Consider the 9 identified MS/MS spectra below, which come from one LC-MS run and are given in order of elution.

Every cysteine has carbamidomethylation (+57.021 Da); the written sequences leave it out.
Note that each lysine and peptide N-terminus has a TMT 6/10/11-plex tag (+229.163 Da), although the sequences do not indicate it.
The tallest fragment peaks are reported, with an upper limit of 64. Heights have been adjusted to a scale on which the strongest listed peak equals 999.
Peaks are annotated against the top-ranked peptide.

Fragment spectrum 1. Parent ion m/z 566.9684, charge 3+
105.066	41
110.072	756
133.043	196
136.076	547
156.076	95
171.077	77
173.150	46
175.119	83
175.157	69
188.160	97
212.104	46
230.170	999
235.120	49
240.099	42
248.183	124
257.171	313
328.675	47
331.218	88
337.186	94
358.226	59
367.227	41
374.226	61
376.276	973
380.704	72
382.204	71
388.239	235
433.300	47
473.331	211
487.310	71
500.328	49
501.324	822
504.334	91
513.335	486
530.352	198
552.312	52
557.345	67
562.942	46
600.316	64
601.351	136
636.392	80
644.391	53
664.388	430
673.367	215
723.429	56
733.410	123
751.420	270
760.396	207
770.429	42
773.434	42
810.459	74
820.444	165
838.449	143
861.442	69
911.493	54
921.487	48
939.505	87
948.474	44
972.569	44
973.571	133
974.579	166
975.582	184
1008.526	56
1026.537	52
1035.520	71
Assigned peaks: 376.276 y1, 513.335 y2, 257.171 y2^2+, 673.367 y3, 337.186 y3^2+, 760.396 y4, 380.704 y4^2+, 861.442 y5, 948.474 y6, 1035.520 y7, 331.218 b1, 388.239 b2, 501.324 b3, 664.388 b4, 751.420 b5, 838.449 b6, 939.505 b7, 1026.537 b8, 328.675 y3-NH3^2+, 733.410 b5-H2O, 820.444 b6-H2O, 921.487 b7-H2O, 1008.526 b8-H2O, 473.331 a3, 636.392 a4, 723.429 a5, 810.459 a6, 110.072 immonium H, 133.043 immonium C(cam), 136.076 immonium Y, 230.170 intact tag
Proposed sequence: TGIYSSTSCHK (confidence 99%)
Modifications: only the fixed ones
Calculated monoisotopic mass: 1697.8813 Da
Precursor mass error: +1.2 ppm
Intensity explained: 76%
Protein match: Pro-cathepsin H (CTSH, P09668)
Looks chimeric with: GSLNPGK, charge 2, m/z 565.85; its peaks: 374.226 b2, 433.300 y2, 487.310 b3, 530.352 y3, 601.351 b4, 644.391 y4

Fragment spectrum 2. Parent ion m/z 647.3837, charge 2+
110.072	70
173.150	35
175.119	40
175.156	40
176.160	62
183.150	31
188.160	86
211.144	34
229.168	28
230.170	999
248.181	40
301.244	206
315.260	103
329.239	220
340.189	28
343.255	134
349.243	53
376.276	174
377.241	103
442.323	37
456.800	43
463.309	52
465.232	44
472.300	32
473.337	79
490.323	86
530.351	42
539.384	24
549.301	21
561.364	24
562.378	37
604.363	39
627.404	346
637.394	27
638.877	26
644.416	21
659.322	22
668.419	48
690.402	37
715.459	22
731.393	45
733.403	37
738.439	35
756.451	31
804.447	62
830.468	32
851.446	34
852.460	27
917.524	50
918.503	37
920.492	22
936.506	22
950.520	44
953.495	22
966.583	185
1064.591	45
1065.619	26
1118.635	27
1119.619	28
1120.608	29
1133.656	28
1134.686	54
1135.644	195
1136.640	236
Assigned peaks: 376.276 y1, 604.363 y3, 733.403 y4, 917.524 y6, 377.241 b1, 490.323 b2, 561.364 b3, 690.402 b4, 804.447 b5, 918.503 b6, 349.243 a1, 638.877 p-NH3^2+, 230.170 intact tag
Proposed sequence: FLAENNK (confidence 90%)
Modifications: only the fixed ones
Calculated monoisotopic mass: 1292.7494 Da
Precursor mass error: +2.6 ppm
Intensity explained: 35%
Protein match: VPS35 endosomal protein-sorting factor-like (VPS35L, Q7Z3J2)

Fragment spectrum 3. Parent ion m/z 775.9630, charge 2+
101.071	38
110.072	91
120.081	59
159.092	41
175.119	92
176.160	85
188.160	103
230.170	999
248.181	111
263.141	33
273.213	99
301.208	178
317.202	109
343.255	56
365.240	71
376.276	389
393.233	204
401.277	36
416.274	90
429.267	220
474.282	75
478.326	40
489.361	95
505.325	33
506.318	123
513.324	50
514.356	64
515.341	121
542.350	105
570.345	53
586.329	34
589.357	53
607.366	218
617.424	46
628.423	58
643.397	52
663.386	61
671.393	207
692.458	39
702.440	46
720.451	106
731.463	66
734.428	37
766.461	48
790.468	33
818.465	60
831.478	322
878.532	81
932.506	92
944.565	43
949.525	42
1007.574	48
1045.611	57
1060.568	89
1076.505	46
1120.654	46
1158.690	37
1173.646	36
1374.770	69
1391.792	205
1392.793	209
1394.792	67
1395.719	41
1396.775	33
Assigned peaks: 376.276 y1, 663.386 y4, 734.428 y5, 831.478 y6, 944.565 y7, 1045.611 y8, 1158.690 y9, 393.233 b1, 506.318 b2, 607.366 b3, 720.451 b4, 589.357 b3-H2O, 702.440 b4-H2O, 365.240 a1, 478.326 a2, 692.458 a4, 230.170 intact tag
Proposed sequence: YITLPAGTEK (confidence 99%)
Modifications: only the fixed ones
Calculated monoisotopic mass: 1549.9121 Da
Precursor mass error: -0.4 ppm
Intensity explained: 43%
Protein match: Rho GTPase-activating protein 4 (ARHGAP4, P98171)

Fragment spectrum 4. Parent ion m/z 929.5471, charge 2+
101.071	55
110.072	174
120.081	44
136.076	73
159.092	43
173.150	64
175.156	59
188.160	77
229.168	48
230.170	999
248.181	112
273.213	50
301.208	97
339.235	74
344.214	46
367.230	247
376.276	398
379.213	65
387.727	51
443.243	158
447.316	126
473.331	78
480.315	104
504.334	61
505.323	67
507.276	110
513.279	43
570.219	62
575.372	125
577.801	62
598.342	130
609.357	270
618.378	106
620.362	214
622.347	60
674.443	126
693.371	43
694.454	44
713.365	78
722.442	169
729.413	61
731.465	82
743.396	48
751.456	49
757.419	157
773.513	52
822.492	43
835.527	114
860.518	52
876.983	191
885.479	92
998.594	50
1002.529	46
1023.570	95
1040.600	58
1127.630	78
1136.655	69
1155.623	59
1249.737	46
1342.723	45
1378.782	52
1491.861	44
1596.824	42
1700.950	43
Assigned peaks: 376.276 y1, 504.334 y2, 618.378 y3, 731.465 y4, 1023.570 y6, 1136.655 y7, 1249.737 y8, 1378.782 y9, 1491.861 y10, 367.230 b1, 480.315 b2, 609.357 b3, 722.442 b4, 835.527 b5, 998.594 b6, 1127.630 b7, 339.235 a1, 101.071 immonium Q, 110.072 immonium H, 136.076 immonium Y, 230.170 intact tag
Proposed sequence: HLEIIYEINQK (confidence 99%)
Modifications: only the fixed ones
Calculated monoisotopic mass: 1857.0766 Da
Precursor mass error: +1.7 ppm
Intensity explained: 50%
Protein match: Glycogen phosphorylase, liver form (PYGL, P06737)

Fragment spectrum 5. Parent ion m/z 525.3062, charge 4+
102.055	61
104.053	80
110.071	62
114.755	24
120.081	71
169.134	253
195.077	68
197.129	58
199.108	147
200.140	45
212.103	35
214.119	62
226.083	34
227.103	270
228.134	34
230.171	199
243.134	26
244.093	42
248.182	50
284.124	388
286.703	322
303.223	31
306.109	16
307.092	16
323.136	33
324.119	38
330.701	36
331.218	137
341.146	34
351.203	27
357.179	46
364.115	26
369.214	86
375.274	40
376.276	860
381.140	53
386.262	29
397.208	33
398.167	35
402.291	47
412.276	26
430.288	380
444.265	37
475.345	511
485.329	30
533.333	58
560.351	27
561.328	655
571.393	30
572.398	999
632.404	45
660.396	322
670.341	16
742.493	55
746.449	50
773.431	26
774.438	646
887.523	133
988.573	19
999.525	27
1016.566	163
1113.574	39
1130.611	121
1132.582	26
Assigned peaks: 376.276 y1, 475.345 y2, 572.398 y3, 286.703 y3^2+, 331.218 b1, 430.288 b2, 561.328 b3, 660.396 b4, 774.438 b5, 887.523 b6, 1016.566 b7, 1130.611 b8, 412.276 b2-H2O, 1113.574 b8-NH3, 303.223 a1, 402.291 a2, 533.333 a3, 632.404 a4, 746.449 a5, 988.573 a7, 169.134 internal PV-CO, 197.129 internal PV, 199.108 internal PE-CO, 200.140 internal NI-CO, 212.103 internal NP, 214.119 internal VN, 226.083 internal EN-H2O, 227.103 internal PE, 228.134 internal NI, 243.134 internal IE, 244.093 internal EN, 284.124 internal PEG, 323.136 internal ENP-H2O, 341.146 internal ENP, 357.179 internal NIE, 397.208 internal PEGI, 398.167 internal NPEG, 102.055 immonium E, 104.053 immonium M, 230.171 intact tag
Proposed sequence: TVMVNIENPEGIPVK (confidence 99%)
Modifications: only the fixed ones
Calculated monoisotopic mass: 2097.1910 Da
Precursor mass error: +2.3 ppm
Intensity explained: 89%
Protein match: Complement C3 (C3, P01024)

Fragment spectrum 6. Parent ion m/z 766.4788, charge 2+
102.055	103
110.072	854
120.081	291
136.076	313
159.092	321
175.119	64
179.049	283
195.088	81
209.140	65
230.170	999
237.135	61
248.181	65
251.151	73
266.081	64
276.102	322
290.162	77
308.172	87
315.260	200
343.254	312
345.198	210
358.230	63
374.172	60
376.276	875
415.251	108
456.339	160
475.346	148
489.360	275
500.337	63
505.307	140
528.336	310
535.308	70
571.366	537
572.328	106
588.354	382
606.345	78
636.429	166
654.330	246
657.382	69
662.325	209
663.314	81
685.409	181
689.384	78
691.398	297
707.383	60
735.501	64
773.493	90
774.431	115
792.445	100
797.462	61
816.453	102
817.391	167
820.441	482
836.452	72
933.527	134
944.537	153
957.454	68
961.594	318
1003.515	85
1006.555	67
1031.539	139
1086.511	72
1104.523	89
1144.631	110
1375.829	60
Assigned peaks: 376.276 y1, 475.346 y2, 735.501 y4, 961.594 y6, 343.254 b1, 456.339 b2, 571.366 b3, 797.462 b5, 944.537 b6, 315.260 a1, 374.172 internal PEF, 102.055 immonium E, 120.081 immonium F, 230.170 intact tag
Proposed sequence: IIDPEFIVK (confidence 99%)
Modifications: only the fixed ones
Calculated monoisotopic mass: 1530.9427 Da
Precursor mass error: +0.2 ppm
Intensity explained: 35%
Protein match: Vitrin (VIT, Q6UXI7)
Looks chimeric with: QGLYELSASNFELHVAQGDHFIK, charge 4, m/z 766.16; its peaks: 415.251 b2, 489.360 y2, 528.336 b3, 636.429 y3, 691.398 b4, 773.493 y4, 820.441 b5, 933.527 b6, 1144.631 y8

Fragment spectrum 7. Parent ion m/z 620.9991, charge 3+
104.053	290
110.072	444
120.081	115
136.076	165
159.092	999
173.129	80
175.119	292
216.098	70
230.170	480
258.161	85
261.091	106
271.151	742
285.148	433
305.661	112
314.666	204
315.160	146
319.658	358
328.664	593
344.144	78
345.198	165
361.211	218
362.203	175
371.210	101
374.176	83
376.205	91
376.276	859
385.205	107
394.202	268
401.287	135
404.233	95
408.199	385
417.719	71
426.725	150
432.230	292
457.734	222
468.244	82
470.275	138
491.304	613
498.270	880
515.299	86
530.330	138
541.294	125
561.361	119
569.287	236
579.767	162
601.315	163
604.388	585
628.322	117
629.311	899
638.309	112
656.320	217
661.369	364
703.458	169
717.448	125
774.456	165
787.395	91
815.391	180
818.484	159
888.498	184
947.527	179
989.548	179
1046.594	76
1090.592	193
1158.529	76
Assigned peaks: 376.276 y1, 491.304 y2, 604.388 y3, 703.458 y4, 818.484 y5, 947.527 y6, 1046.594 y7, 361.211 b1, 498.270 b2, 629.311 b3, 315.160 b3^2+, 815.391 b4, 408.199 b4^2+, 457.734 b5^2+, 1158.529 b7, 579.767 b7^2+, 470.275 a2, 601.315 a3, 787.395 a4, 344.144 internal VED, 104.053 immonium M, 110.072 immonium H, 159.092 immonium W, 230.170 intact tag
Proposed sequence: MHMWVEDVLDK (confidence 99%)
Modifications: only the fixed ones
Calculated monoisotopic mass: 1859.9680 Da
Precursor mass error: +4.0 ppm
Intensity explained: 53%
Protein match: Prenylcysteine oxidase 1 (PCYOX1, Q9UHG3)

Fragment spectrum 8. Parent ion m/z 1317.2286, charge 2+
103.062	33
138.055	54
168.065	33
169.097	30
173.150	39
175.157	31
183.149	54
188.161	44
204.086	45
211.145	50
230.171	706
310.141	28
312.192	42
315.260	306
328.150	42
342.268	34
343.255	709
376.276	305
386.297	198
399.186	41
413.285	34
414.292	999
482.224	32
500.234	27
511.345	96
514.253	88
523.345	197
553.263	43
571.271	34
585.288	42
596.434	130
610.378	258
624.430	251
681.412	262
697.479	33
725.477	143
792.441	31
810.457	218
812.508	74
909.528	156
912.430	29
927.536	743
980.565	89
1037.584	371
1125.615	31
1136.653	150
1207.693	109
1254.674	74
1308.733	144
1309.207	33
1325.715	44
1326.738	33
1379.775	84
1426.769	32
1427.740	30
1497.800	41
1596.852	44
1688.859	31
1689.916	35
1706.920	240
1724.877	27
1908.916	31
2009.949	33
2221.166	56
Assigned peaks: 376.276 y1, 523.345 y2, 610.378 y3, 681.412 y4, 810.457 y5, 909.528 y6, 980.565 y7, 1037.584 y8, 1136.653 y9, 1207.693 y10, 1308.733 y11, 1379.775 y12, 1706.920 y15, 343.255 b1, 414.292 b2, 511.345 b3, 624.430 b4, 725.477 b5, 812.508 b6, 927.536 b7, 1254.674 b10, 1325.715 b11, 1426.769 b12, 1497.800 b13, 792.441 y5-H2O, 315.260 a1, 386.297 a2, 596.434 a4, 697.479 a5, 169.097 internal AP, 183.149 internal PI-CO, 211.145 internal PI, 310.141 internal PTE-H2O, 312.192 internal PIT, 328.150 internal PTE, 399.186 internal PTEA, 500.234 internal PTEAT, 514.253 internal PITSD, 571.271 internal PTEATA, 230.171 intact tag
Proposed sequence: LAPITSDPTEATAVGAVEASFK (confidence 99%)
Modifications: only the fixed ones
Calculated monoisotopic mass: 2632.4365 Da
Precursor mass error: +2.3 ppm
Intensity explained: 90%
Protein match: Pyruvate kinase PKM (PKM, P14618)

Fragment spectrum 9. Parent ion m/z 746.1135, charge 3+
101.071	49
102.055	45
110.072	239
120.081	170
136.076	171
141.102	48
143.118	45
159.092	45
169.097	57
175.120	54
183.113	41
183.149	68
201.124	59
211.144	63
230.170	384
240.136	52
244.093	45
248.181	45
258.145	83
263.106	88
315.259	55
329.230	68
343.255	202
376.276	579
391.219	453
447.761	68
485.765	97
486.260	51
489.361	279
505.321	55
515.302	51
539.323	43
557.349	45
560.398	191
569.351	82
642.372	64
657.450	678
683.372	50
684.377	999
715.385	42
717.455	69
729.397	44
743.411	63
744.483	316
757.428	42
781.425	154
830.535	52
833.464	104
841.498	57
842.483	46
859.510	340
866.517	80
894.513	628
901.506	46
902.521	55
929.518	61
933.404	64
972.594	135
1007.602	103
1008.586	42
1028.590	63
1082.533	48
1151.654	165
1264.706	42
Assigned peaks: 376.276 y1, 489.361 y2, 560.398 y3, 657.450 y4, 329.230 y4^2+, 744.483 y5, 859.510 y6, 972.594 y7, 343.255 b1, 569.351 b3, 684.377 b4, 781.425 b5, 894.513 b6, 1007.602 b7, 1151.654 b9, 841.498 y6-H2O, 842.483 y6-NH3, 315.259 a1, 866.517 a6, 141.102 internal PA-CO, 169.097 internal PA, 183.113 internal LS-H2O, 183.149 internal PL-CO, 201.124 internal LS, 211.144 internal PL, 240.136 internal LSG-H2O, 258.145 internal LSG, 102.055 immonium E, 230.170 intact tag
Proposed sequence: LPEDPLLSGLLDSPALK (confidence 99%)
Modifications: only the fixed ones
Calculated monoisotopic mass: 2235.3132 Da
Precursor mass error: +2.5 ppm
Intensity explained: 69%
Protein match: Fatty acid synthase (FASN, P49327)

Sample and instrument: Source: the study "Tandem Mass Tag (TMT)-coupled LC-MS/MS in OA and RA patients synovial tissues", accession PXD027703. The sample derives from Homo sapiens. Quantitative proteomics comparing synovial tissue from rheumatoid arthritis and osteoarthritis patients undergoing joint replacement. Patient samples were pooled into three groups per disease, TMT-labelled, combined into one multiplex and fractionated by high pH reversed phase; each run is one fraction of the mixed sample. Synovial tissue lysed in SDT buffer (SDS, Tris, DTT), trypsin digestion, TMT labelling, high pH reversed-phase fractionation into fractions, LC-MS/MS on Q Exactive. The sample: run type: fraction series; material: synovial tissue; mixed groups: rheumatoid arthritis pools and osteoarthritis pools; extract: high pH reversed-phase peptide fraction. The protease used was trypsin. Fragmentation was carried out by HCD, with Q Exactive as the instrument.